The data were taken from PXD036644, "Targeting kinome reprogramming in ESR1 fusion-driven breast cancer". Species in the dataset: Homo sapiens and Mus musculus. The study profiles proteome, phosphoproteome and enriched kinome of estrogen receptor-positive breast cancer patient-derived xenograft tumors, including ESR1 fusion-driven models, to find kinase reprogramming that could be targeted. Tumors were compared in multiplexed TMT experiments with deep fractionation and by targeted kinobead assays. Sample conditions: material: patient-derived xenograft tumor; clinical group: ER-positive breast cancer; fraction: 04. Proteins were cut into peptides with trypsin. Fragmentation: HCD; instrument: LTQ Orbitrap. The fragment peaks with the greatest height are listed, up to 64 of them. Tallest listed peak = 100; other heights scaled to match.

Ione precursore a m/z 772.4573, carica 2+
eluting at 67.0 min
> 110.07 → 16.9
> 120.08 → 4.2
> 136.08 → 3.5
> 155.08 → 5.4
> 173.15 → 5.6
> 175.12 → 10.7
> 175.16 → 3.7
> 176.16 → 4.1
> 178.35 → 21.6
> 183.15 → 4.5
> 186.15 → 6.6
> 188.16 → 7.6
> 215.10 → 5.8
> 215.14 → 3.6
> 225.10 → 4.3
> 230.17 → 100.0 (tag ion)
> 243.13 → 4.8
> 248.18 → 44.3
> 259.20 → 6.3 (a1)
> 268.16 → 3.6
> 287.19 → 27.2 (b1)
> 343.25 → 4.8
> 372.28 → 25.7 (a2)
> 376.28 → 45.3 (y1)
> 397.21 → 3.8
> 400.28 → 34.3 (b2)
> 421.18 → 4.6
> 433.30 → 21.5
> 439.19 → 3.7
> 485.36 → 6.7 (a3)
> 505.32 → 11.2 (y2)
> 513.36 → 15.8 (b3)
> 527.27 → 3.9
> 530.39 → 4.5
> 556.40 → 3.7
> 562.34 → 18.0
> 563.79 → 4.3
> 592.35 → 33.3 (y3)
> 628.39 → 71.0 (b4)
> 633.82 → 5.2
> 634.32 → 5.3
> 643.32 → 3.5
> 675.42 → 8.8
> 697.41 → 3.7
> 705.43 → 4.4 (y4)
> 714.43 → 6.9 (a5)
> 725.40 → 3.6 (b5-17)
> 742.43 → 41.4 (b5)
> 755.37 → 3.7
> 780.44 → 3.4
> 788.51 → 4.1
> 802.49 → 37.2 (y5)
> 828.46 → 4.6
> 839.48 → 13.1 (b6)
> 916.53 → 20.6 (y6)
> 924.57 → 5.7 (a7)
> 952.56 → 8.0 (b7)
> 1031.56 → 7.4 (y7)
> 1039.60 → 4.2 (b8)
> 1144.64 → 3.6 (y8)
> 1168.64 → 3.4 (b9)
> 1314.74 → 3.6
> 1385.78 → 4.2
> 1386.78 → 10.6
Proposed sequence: [+229.1629]-GLLDNPISEK[+229.1629]
Confidence in the match: 99%
Other candidates: none
PTMs: a TMT 6/10/11-plex tag on the N-terminus and a TMT 6/10/11-plex tag on K10 | Explained intensity: 65% | Backbone bonds with an ion: 9 of 9 | Organism: Homo sapiens